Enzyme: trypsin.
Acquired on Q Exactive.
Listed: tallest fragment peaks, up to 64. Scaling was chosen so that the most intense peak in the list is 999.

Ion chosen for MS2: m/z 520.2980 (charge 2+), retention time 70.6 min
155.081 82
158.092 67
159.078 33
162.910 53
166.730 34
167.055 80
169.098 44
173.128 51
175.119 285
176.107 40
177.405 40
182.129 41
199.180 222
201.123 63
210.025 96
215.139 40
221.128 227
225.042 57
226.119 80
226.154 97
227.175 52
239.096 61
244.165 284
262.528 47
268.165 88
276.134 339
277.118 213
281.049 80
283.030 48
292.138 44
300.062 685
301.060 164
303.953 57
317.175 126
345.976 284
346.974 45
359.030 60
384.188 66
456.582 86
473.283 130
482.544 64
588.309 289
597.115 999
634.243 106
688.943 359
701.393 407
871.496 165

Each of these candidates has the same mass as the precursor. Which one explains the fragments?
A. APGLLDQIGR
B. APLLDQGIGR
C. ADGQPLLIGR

Option: A; peptide: APGLLDQIGR.

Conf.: confident
Annotation: 158.092 y1-NH3+, 169.098 b2+, 175.119 y1+, 226.119 b3+, 268.165 int. PGL, 473.283 y4+, 588.309 y5+, 701.393 y6+, 871.496 y8+